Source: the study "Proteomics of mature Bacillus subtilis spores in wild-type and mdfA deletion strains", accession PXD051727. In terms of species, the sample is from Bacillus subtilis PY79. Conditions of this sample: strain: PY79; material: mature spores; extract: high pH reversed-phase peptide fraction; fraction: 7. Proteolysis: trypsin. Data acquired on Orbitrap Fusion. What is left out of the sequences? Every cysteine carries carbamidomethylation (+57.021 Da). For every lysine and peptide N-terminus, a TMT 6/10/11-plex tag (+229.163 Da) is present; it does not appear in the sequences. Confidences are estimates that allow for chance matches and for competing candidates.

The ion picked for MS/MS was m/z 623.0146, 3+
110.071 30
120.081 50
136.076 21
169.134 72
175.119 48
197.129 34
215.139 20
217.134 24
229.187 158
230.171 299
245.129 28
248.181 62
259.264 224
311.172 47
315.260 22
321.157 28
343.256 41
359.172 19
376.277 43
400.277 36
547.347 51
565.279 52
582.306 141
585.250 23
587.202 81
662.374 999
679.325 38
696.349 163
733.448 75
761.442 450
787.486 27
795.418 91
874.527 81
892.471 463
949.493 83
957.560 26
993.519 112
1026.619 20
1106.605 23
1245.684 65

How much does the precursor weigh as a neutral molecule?
Taking the proton mass 1.00728 off the m/z and then multiplying by 3 gives 1866.022 Da.

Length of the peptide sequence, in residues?
It has 14 residues.

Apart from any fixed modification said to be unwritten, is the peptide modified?
None to report.

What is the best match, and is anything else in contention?
1. LGFDVITPVNPFYR, 99%

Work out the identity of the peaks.
120.081 -> immonium F; 136.076 -> immonium Y; 169.134 -> internal PV-CO; 175.119 -> y_1; 197.129 -> internal PV; 215.139 -> internal IT; 217.134 -> internal PF-CO; 230.171 -> tag ion; 245.129 -> internal PF; 311.172 -> internal PVN; 315.260 -> a_1; 321.157 -> y_2-NH3; 343.256 -> b_1; 359.172 -> internal NPF; 400.277 -> b_2; 547.347 -> b_3; 565.279 -> y_4-NH3; 582.306 -> y_4; 662.374 -> b_4; 679.325 -> y_5-NH3; 696.349 -> y_5; 733.448 -> a_5; 761.442 -> b_5; 795.418 -> y_6; 874.527 -> b_6; 892.471 -> y_7; 957.560 -> b_7-H2O; 993.519 -> y_8; 1106.605 -> y_9

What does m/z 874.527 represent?
m/z 874.527: b_6, the first 6 residues (LGFDVI), charge 1+.

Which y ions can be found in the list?
y1, y4, y5, y6, y7, y8 and y9.

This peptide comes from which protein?
Uncharacterized protein YkoP (ykoP, O34495), residues 126 to 139.

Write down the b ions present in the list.
b1, b2, b3, b4, b5 and b6.